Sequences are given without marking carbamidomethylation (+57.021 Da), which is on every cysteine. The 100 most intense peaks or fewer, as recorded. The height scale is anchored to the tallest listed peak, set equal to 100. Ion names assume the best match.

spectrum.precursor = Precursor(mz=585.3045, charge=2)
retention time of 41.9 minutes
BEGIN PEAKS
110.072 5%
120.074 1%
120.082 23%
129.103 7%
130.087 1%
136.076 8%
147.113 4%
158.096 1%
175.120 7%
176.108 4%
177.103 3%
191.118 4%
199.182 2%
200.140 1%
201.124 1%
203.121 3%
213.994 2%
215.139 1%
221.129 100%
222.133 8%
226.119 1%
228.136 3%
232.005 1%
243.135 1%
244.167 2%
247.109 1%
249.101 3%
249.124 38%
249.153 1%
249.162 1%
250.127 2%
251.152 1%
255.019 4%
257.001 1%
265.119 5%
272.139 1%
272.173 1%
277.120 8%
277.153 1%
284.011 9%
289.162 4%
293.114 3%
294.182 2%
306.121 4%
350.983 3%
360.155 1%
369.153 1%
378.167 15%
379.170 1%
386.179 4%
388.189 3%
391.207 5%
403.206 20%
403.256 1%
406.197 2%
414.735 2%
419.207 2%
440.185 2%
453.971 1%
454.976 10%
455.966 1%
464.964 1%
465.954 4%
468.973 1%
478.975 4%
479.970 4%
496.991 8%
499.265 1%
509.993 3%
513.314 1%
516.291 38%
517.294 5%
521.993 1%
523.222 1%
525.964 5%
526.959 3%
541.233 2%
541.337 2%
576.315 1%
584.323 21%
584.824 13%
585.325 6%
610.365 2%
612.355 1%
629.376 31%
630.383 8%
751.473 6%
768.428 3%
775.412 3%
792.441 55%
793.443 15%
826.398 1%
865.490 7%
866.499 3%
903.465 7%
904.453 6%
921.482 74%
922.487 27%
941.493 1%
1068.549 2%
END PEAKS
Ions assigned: 120.082 -> immonium F, 136.076 -> immonium Y, 158.096 -> y1-NH3, 175.120 -> y1, 200.140 -> IN-CO internal, 221.129 -> a2, 222.133 -> a2 isotope, 228.136 -> IN internal, 249.124 -> b2, 249.162 -> YL-CO internal, 250.127 -> b2 isotope, 265.119 -> EY-CO internal, 272.139 -> y2-NH3, 277.120 -> FE internal, 277.153 -> YL internal, 289.162 -> y2, 293.114 -> EY internal, 360.155 -> b3-H2O, 378.167 -> b3, 379.170 -> b3 isotope, 386.179 -> y3-NH3, 388.189 -> EYL-H2O internal, 403.206 -> y3, 406.197 -> EYL internal, 440.185 -> FEY internal, 499.265 -> y4-NH3, 516.291 -> y4, 517.294 -> y4 isotope, 523.222 -> b4-H2O, 541.233 -> b4, 612.355 -> y5-NH3, 629.376 -> y5, 630.383 -> y5 isotope, 775.412 -> y6-NH3, 792.441 -> y6, 793.443 -> y6 isotope, 903.465 -> y7-H2O, 904.453 -> y7-NH3, 921.482 -> y7, 922.487 -> y7 isotope, 1068.549 -> y8
Candidate: TFEYLINNR
How sure: 99%
Modifications: none
Elemental formula: C53H80N14O16
Precursor mass error: +5.8 ppm
Bond coverage: 8 of 8
Protein match: Palmitoyltransferase ZDHHC11 (ZDHHC11, Q9H8X9)
Observed mass: 1168.594 Da
Residues whose order the peaks leave open: none

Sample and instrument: The biological material was derived from Homo sapiens. Fragmentation was carried out by HCD.